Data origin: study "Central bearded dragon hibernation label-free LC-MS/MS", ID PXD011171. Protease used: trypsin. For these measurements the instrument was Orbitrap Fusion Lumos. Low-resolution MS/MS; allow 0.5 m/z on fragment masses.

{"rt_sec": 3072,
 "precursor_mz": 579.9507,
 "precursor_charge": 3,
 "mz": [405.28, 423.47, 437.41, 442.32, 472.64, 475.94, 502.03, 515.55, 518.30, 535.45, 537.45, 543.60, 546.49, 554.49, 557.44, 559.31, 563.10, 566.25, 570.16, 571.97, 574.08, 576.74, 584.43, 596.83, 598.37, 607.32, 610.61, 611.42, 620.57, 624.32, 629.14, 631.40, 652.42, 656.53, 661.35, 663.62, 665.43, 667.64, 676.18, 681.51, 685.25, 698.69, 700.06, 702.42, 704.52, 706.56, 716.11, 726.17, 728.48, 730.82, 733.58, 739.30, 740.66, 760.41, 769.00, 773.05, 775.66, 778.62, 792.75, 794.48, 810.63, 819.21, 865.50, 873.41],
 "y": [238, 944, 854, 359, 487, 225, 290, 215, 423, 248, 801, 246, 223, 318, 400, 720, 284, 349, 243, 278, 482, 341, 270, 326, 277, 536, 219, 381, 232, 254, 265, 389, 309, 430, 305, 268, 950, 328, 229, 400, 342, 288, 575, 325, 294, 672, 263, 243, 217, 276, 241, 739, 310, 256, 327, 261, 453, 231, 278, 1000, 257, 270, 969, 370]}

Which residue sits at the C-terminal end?
Arginine, written R.

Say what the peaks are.
405.28 y3 +VMR, 518.30 y4 +L, 665.43 y5 +F, 794.48 y6 +E, 865.50 y7 +A, 502.03 y8++ +H, 566.25 y9++ +E, 775.66 y12++ +FRD, 819.21 y13++ +S, 607.32 b5, 873.41 b7 +EH, 437.41 b7++, 537.45 b9++ +AE, 667.64 b11++ +FL, 574.08 parent-H2O+++

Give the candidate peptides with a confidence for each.
1. TSFRDEHAEFLVMR (very strong)

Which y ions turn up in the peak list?
y3, y4, y5, y6, y7, y8, y9, y12 and y13.

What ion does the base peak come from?
The peak at m/z 794.48 is the ion y6, which here means the last 6 residues (EFLVMR), charge 1+.

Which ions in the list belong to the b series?
b5, b7, b9 and b11.